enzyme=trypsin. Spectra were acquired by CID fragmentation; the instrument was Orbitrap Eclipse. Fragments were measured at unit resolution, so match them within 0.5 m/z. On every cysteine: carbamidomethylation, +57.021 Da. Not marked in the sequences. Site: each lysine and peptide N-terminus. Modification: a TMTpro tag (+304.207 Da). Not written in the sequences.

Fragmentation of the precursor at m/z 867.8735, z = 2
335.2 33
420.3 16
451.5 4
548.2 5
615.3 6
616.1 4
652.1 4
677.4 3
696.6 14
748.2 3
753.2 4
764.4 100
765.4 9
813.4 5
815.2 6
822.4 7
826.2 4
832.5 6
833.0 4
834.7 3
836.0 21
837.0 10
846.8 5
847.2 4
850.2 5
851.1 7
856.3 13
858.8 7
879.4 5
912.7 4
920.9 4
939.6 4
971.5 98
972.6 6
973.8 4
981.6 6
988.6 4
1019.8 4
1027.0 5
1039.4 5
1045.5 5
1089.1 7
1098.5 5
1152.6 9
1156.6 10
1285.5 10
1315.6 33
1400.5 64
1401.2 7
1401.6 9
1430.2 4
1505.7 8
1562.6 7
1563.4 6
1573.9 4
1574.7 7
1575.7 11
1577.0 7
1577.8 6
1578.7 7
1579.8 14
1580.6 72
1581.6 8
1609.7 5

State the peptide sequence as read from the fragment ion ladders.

With a charge of 2+, the precursor at m/z 867.8735 amounts to 1733.732 Da as a neutral molecule.

y series, C-terminal residue first, counted from water plus a proton (19.018):
y2 335.2: +316.2 = a gap consistent with C(+57.02) + R
y? 764.4: +429.2 = a stretch that the mass alone does not identify
y? 879.4: +115.0 = D
y? 1039.4: +160.0 = C(+57.02)
y? 1152.6: +113.2 = L/I
y? 1315.6: +163.0 = Y
Beyond the last y ion, up to the whole peptide (MH+): 419.1 = D with the terminal +304.21

b ladder, starting at 1.007 for a proton, read from the N-terminus:
b1 420.3: +419.3 = D with the terminal +304.21
b3 696.6: +276.3 = a gap consistent with E + F, or E + M(+15.99), or L/I + Y
b4 856.3: +159.7 = C(+57.02)
b5 971.5: +115.2 = D
b7 1156.6: +185.1 = a gap consistent with A + N, or G + Q
b8 1285.5: +128.9 = E
b9 1400.5: +115.0 = D
Last b ion to whole peptide (MH+, less water): 316.2 = a gap consistent with C(+57.02) + R

What the steps support is DYLCD<gap 185.1>ED<gap 316.2>; they leave the rest open. Any L could be I.

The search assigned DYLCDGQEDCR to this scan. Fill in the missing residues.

185.1 Da is GQ, whose residues add up to 185.080.
316.2 Da is C(cam)R, whose residues add up to 316.132.
Its calculated mass is 1733.731 Da, and the precursor gives 1733.732.

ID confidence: confident
Labelled peaks:
335.2: y2
420.3: b1
696.6: b3
764.4: y6
765.4: y6 M+1
856.3: b4
879.4: y7
971.5: b5
972.6: b5 M+1
1039.4: y8
1152.6: y9
1156.6: b7
1285.5: b8
1315.6: y10
1400.5: b9